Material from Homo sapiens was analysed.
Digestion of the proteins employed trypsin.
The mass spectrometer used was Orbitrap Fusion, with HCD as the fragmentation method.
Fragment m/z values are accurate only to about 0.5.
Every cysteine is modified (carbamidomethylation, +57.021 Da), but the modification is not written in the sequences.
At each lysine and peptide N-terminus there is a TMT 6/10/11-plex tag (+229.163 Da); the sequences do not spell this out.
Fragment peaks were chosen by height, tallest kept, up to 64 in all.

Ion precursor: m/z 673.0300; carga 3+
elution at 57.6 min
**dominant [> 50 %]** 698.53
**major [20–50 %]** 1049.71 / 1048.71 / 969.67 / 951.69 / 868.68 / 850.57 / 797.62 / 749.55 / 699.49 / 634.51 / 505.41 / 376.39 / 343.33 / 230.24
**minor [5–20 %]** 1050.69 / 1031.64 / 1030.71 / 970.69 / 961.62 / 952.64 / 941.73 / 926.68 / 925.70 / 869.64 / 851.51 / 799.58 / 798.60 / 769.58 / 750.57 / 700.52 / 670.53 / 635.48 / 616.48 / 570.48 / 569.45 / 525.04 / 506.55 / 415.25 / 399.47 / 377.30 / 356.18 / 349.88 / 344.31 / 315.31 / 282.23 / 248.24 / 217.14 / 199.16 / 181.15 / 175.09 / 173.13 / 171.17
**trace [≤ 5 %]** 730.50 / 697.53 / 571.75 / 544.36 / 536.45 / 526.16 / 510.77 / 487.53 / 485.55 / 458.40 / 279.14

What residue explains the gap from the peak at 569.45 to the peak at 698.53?
The separation is 129.08, consistent with glutamate (E) at residue mass 129.04.

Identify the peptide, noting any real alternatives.
1) LPEEVATPTTDEEK 0.99

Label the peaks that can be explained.
376.39 y1 | 505.41 y2 | 634.51 y3 | 749.55 y4 | 850.57 y5 | 951.69 y6 | 1048.71 y7 | 343.33 b1 | 569.45 b3 | 698.53 b4 | 349.88 b4^2 | 797.62 b5 | 868.68 b6 | 969.67 b7 | 485.55 b7^2 | 487.53 y2-H2O | 616.48 y3-H2O | 315.31 a1 | 670.53 a4 | 769.58 a5 | 525.04 y7^2 or b8-H2O^2 | 377.30 y1 13C | 506.55 y2 13C | 570.48 b3 13C | 635.48 y3 13C | 699.49 b4 13C | 750.57 y4 13C | 798.60 b5 13C | 851.51 y5 13C | 869.64 b6 13C | 952.64 y6 13C | 970.69 b7 13C | 1049.71 y7 13C

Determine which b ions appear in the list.
b1, b3, b4, b5, b6 and b7.

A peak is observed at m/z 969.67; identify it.
At m/z 969.67 the ion is b7, which denotes the first 7 residues (LPEEVAT), charge 1+.

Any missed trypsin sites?
No site was missed.

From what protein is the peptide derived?
DNA-directed RNA polymerase I subunit RPA1 (POLR1A, O95602), residues 351 to 364.